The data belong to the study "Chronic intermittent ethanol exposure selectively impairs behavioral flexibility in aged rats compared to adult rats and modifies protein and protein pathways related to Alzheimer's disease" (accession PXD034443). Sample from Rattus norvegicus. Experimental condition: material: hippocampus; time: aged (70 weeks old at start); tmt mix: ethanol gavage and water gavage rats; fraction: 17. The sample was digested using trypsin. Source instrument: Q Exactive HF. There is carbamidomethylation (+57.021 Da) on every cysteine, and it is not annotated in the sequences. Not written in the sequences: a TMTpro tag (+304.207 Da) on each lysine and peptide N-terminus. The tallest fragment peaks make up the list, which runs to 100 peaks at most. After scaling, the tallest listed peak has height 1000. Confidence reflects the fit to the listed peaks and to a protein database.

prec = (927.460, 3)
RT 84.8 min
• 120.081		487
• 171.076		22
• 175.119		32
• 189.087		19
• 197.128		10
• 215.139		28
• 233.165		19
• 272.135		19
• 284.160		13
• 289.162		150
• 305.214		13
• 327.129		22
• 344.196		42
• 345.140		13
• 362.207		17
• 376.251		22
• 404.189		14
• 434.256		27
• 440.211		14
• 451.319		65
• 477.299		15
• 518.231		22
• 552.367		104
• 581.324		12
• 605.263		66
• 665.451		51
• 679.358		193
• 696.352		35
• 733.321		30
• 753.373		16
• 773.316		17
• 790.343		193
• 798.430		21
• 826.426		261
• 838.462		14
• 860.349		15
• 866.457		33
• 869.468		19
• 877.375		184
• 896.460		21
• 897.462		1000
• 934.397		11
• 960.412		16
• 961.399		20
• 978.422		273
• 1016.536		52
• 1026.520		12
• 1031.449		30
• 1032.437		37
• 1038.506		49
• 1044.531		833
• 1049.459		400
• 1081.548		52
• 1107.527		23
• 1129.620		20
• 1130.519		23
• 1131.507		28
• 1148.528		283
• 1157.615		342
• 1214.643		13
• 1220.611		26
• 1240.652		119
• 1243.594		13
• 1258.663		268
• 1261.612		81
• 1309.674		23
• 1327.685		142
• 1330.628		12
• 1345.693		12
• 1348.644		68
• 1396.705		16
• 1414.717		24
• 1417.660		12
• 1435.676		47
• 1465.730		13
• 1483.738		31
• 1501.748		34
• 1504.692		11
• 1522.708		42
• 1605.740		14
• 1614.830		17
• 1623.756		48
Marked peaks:
175.119	y1 +R
289.162	y2 +N
404.189	y3 +D
518.231	y4 +N
605.263	y5 +S
733.321	y6 +Q
790.343	y7 +G
877.375	y8 +S
978.422	y9 +T
1049.459	y10 +A
1148.528	y11 +V
1261.612	y12 +L
1348.644	y13 +S
1435.676	y14 +S
1522.708	y15 +S
1623.756	y16 +T
376.251	b1 +A
477.299	b2 +T
679.358	b4 +SD
826.426	b5 +F
897.462	b6 +A
1044.531	b7 +F
1157.615	b8 +I
1258.663	b9 +T
1345.693	b10 +S
272.135	y2-NH3
773.316	y7-NH3
860.349	y8-NH3
960.412	y9-H2O
961.399	y9-NH3
1031.449	y10-H2O
1032.437	y10-NH3
1130.519	y11-H2O
1131.507	y11-NH3
1243.594	y12-H2O
1330.628	y13-H2O
1417.660	y14-H2O
1504.692	y15-H2O
1605.740	y16-H2O
1026.520	b7-H2O
1240.652	b9-H2O
1327.685	b10-H2O
1414.717	b11-H2O
1501.748	b12-H2O
1614.830	b13-H2O
798.430	a5
869.468	a6
1016.536	a7
1129.620	a8
171.076	internal TS-H2O
189.087	internal TS
197.128	internal IT-H2O
215.139	internal IT
344.196	internal FIT-H2O
362.207	internal FIT
120.081	imm F
305.214	intact tag
Shortlist:
1. ATSDFAFITSSSLVATSGQSNDNR (0.99)
Mods: only the fixed ones; Chemical formula: C111[13C]7H187N31[15N]2O44; Calculated mass: 2779.3585 Da; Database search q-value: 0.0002; Precursor neutral mass: 2779.358 Da